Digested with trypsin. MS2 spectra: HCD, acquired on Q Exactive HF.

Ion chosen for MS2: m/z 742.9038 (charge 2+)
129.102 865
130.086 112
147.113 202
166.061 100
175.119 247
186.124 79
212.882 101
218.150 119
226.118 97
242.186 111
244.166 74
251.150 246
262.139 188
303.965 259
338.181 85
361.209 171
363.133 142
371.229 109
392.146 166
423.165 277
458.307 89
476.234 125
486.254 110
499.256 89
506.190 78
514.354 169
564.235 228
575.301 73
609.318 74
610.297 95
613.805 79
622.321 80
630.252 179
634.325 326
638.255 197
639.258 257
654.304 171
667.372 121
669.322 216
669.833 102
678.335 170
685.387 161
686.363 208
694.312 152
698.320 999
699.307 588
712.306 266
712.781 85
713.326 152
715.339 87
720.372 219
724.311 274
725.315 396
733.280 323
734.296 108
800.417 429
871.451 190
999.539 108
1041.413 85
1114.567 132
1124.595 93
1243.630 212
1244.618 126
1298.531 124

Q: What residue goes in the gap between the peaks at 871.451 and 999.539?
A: The gap is 128.088, which matches lysine (K), residue mass 128.095.

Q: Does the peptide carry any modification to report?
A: The answer is no.

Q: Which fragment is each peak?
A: 129.102 = y1-H2O | 130.086 = y1-NH3 | 147.113 = y1 | 242.186 = b2 | 262.139 = y2 | 361.209 = y3 | 371.229 = b3 | 476.234 = y4 | 486.254 = b4 | 575.301 = y5 | 613.805 = y11-NH3^2+ | 654.304 = internal PQVDVD | 667.372 = b6-H2O | 685.387 = b6 | 686.363 = y12^2+ | 800.417 = y7 | 871.451 = y8 | 999.539 = y9 | 1114.567 = y10 | 1124.595 = b10 | 1243.630 = y11

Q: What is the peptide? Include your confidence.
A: LKEDKAPQVDVDK (0.99)

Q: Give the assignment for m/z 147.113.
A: m/z 147.113 is assigned as y1, that is, the last residue (K), charge 1+.

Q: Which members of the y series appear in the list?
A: y1, y2, y3, y4, y5, y7, y8, y9, y10, y11 and y12.

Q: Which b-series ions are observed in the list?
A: b2, b3, b4, b6 and b10.